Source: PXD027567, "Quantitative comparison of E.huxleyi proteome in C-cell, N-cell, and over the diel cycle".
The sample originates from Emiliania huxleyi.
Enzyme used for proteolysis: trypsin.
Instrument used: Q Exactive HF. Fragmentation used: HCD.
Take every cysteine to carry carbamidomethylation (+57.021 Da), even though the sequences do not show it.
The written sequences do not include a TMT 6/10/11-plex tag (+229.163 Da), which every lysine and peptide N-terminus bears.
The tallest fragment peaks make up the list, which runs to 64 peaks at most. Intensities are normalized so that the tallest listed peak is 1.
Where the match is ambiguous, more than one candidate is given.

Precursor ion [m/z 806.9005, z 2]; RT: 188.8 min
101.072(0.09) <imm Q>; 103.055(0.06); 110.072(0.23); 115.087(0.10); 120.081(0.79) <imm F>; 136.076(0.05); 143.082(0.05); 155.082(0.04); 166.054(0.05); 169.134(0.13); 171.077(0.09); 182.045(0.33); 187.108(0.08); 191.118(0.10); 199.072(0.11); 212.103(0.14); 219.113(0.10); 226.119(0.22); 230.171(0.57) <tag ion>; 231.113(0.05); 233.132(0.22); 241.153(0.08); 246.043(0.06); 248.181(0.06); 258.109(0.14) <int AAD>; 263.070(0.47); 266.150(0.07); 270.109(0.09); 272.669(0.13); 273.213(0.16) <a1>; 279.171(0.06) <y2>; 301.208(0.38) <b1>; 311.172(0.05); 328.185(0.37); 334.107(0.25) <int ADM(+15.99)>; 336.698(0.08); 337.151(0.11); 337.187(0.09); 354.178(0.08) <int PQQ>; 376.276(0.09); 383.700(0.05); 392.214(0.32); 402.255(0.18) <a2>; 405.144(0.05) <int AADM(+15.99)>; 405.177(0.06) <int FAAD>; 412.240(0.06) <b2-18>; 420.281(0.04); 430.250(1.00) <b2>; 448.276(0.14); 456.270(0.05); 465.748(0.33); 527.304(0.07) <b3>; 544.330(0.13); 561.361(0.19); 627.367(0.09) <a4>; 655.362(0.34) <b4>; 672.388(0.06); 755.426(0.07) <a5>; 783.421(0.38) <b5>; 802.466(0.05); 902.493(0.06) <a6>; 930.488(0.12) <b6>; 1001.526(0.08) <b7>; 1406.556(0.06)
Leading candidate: AEPQQFAADM(+15.99)IF [99%]
Intensity explained: 49%
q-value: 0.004
Specificity: one end was not made by the enzyme
Stretches of unproven order: A8-M10, I11-F12